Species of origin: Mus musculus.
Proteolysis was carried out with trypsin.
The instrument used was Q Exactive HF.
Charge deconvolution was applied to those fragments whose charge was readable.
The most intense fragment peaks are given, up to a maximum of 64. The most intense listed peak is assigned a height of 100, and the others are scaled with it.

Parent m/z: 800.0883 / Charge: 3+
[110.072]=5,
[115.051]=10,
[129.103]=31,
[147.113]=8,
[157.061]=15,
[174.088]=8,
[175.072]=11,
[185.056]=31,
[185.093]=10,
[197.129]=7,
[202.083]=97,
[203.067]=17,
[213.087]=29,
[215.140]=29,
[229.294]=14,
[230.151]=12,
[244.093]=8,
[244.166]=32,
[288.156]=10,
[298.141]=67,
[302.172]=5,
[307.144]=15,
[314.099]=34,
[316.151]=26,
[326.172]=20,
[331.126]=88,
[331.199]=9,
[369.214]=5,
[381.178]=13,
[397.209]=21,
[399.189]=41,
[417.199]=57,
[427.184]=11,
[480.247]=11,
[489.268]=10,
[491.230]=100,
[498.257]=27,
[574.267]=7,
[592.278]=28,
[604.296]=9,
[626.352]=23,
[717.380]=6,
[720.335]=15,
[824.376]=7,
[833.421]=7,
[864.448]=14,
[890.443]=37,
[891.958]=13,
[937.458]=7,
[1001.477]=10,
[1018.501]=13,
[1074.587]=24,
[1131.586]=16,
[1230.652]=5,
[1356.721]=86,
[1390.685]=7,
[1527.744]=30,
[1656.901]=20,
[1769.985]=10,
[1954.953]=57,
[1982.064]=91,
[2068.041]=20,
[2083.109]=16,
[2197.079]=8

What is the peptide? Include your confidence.
DSITPDIATKPGQPLFLDSASPK
Certainty: high
Also possible: none close

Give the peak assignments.
- y1-H2O, 129.103
- y1, 147.113
- a2, 175.072
- b2-H2O, 185.056
- internal SP, 185.093
- internal IT-H2O, 197.129
- b2, 203.067
- internal PD, 213.087
- internal IT, 215.140
- internal TK, 230.151
- y2, 244.166
- a3, 288.156
- b3-H2O, 298.141
- internal SIT, 302.172
- b3, 316.151
- internal PDI, 326.172
- y3, 331.199
- internal PDIA, 397.209
- b4-H2O, 399.189
- b4, 417.199
- y5, 489.268
- internal PDIAT, 498.257
- y6, 604.296
- internal PDIATK, 626.352
- y7, 717.380
- y8, 864.448
- y10, 1074.587
- y13, 1356.721
- y16, 1656.901
- y17, 1769.985
- y19, 1982.064
- y20, 2083.109

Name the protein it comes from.
Zinc finger protein 800 (Znf800, Q0VEE6), residues 317 to 339.

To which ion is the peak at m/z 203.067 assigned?
mz=203.067; ion=b2; description=the first 2 residues (DS), charge 1+

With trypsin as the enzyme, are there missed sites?
None present.